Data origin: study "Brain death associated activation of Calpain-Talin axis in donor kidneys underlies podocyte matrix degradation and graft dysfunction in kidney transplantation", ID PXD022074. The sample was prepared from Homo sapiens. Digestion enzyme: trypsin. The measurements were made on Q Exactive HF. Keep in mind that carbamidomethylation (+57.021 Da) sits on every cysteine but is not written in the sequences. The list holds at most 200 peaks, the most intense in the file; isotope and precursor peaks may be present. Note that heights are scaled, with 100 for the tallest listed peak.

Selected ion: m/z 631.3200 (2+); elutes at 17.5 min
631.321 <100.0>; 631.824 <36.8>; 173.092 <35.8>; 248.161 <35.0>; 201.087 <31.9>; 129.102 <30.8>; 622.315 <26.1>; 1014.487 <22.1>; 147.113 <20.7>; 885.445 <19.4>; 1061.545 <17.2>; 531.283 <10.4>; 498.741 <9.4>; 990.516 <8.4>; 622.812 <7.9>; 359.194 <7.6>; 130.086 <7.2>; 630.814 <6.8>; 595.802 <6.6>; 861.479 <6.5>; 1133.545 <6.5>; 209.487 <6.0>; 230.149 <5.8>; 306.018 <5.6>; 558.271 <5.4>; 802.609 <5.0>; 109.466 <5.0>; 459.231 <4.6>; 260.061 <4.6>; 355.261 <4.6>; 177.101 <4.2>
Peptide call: AEAEAREKETK
Match confidence: 0.90
Could also be: nothing close
Mods: none
Chemical formula: C51H88N16O21
Error: -4.4 ppm
Cleavages seen: 7 of 10
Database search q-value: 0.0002
Residues the ladder does not order: A5-K8
Annotation: y(1)-H2O = 129.102 | y(1)-NH3 = 130.086 | y(1) = 147.113 | a(2) = 173.092 | b(2) = 201.087 | y(2)-H2O = 230.149 | y(2) = 248.161 | y(3)-H2O = 359.194 | b(9)-H2O^2+ = 498.741 | y(9)^2+ = 531.283 | b(10)^2+ = 558.271 | y(10)^2+ = 595.802 | precursor-H2O^2+ = 622.315 | precursor-H2O^2+ 13C = 622.812 | precursor^2+ = 631.321 | precursor^2+ 13C = 631.824 | y(7) = 861.479 | b(8) = 885.445 | y(8) = 990.516 | b(9) = 1014.487